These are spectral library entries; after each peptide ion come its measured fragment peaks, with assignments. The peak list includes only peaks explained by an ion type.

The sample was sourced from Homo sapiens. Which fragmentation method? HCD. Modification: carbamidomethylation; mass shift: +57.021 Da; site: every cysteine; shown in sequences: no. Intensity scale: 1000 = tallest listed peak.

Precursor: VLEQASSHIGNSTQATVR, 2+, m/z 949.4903
175.118 224 [y1]
185.165 143 [a2]
213.159 182 [b2]
240.098 62 [internal EQ-H2O]
258.108 66 [internal EQ]
342.201 79 [b3]
371.192 64 [internal LEQ]
375.233 76 [y3]
442.226 59 [internal LEQA]
446.270 93 [y4]
541.297 92 [b5]
592.311 85 [y11²⁺]
675.382 57 [y6]
679.342 72 [y13²⁺]
714.862 89 [y14²⁺]
715.363 108 [b7]
762.408 113 [y7]
770.381 179 [y15-NH3²⁺]
778.891 111 [y15²⁺]
824.427 110 [a8]
834.406 204 [b8-H2O]
843.409 190 [y16²⁺]
852.419 272 [b8]
876.447 118 [y8]
899.957 102 [y17²⁺]
933.472 1000 [y9]
940.482 189 [p-H2O²⁺]
940.981 358 [p-NH3²⁺]
965.502 289 [b9]
1046.556 454 [y10]
1136.567 67 [b11]
1183.612 333 [y11]
1270.647 258 [y12]
1357.678 371 [y13]
1428.718 184 [y14]
Reliability: very strong